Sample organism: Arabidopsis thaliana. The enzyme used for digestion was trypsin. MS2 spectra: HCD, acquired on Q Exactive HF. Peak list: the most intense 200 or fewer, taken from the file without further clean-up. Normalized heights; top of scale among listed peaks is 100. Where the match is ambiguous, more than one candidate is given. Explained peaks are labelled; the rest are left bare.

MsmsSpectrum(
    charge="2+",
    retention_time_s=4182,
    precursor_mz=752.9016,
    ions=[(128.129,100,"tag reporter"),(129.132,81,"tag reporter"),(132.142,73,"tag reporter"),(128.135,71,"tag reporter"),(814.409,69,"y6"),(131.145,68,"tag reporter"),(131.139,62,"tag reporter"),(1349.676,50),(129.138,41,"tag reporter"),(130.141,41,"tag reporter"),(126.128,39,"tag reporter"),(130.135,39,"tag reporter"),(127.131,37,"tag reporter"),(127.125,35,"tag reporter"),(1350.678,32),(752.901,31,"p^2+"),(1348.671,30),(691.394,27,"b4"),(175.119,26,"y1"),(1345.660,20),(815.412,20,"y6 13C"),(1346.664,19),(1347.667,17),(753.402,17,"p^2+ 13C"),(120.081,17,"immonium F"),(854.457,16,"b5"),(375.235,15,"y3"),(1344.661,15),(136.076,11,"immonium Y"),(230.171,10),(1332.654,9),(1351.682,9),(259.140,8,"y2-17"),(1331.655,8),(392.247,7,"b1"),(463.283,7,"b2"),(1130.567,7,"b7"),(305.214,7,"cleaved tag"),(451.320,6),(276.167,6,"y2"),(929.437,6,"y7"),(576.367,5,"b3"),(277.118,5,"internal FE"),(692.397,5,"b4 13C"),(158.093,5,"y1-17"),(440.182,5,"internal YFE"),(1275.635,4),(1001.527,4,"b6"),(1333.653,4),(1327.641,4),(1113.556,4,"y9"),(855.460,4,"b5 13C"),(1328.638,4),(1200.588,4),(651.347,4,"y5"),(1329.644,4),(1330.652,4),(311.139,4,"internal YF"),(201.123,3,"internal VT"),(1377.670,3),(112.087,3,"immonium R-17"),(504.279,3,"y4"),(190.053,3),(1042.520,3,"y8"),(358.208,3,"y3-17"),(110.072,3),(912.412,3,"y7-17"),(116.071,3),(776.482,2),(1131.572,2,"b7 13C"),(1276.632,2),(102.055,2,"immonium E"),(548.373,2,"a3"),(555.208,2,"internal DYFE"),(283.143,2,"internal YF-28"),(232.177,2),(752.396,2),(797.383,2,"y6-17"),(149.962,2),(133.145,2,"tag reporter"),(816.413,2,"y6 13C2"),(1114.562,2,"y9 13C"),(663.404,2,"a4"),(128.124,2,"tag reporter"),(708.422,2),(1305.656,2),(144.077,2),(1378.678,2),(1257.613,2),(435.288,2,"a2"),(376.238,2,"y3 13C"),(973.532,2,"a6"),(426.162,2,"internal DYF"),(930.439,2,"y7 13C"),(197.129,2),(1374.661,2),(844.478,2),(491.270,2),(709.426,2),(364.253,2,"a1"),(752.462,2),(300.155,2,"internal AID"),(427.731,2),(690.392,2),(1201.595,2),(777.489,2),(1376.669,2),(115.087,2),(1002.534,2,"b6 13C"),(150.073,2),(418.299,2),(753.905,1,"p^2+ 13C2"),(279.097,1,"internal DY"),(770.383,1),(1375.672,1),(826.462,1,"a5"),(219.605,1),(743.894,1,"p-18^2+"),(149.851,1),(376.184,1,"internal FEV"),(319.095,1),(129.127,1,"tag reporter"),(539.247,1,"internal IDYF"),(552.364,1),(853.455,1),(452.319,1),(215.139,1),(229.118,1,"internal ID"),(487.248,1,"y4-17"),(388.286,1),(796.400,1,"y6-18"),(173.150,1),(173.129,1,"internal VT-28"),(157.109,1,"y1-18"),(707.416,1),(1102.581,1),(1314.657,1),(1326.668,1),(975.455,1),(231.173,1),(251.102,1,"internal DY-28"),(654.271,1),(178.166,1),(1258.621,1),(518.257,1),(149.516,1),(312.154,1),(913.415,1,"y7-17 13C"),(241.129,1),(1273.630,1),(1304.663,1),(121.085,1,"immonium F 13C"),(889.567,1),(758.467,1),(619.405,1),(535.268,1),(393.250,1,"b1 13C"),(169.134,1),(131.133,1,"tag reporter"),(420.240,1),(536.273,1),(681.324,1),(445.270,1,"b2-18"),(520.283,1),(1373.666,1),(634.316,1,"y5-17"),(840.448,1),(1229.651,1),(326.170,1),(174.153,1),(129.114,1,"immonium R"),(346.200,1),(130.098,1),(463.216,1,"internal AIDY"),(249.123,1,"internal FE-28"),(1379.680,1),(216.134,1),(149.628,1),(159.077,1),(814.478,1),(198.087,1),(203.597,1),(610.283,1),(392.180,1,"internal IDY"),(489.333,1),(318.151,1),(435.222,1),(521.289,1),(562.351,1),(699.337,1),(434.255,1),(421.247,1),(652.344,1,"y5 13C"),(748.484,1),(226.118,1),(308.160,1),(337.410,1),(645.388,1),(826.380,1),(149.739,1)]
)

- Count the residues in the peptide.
  Residues: 10.

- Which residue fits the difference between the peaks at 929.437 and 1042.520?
  Gap of 113.083 observed, consistent with residue mass 113.084 for leucine or isoleucine (L/I).

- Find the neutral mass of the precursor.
  1503.789 Da, the result of (m/z minus 1.00728) times 2.

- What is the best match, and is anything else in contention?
  [TMTpro]-SAIDYFEVTR
Posterior probability: 0.99